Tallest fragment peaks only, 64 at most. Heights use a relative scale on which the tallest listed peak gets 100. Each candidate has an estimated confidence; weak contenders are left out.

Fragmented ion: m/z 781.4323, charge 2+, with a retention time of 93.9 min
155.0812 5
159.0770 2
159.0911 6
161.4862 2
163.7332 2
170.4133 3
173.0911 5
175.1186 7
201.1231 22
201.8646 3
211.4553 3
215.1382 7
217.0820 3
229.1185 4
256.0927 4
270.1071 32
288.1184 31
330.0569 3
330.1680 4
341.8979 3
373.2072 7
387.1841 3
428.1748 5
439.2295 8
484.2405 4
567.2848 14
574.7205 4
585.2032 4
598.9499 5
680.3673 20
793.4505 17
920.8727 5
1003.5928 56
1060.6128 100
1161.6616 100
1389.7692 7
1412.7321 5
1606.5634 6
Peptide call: ATDITGPIILQTYR, 99%
Precursor mass error: -0.7 ppm | Bonds covered: 10 of 13 | Residues the ladder does not order: A1-T2, P7-I8, T12-Y13
Peak assignments: 175.1186 -> y(1) +R; 439.2295 -> y(3) +TY; 567.2848 -> y(4) +Q; 680.3673 -> y(5) +L; 793.4505 -> y(6) +I; 1003.5928 -> y(8) +PI; 1060.6128 -> y(9) +G; 1161.6616 -> y(10) +T; 1389.7692 -> y(12) +DI; 173.0911 -> b(2) +AT; 288.1184 -> b(3) +D; 155.0812 -> b(2)-H2O; 270.1071 -> b(3)-H2O; 484.2405 -> b(5)-H2O; 159.0770 -> TG internal; 201.1231 -> DI-CO internal; 215.1382 -> IT internal; 217.0820 -> TD internal; 229.1185 -> DI internal; 330.1680 -> TDI internal; 387.1841 -> DITG internal

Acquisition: The material is from Homo sapiens. Conditions of this sample: material: monocyte culture supernatant (secretome); method: SDS-PAGE in-gel digest, nanoLC-MS/MS Q Exactive HCD, label-free. For these spectra the fragmentation method was HCD.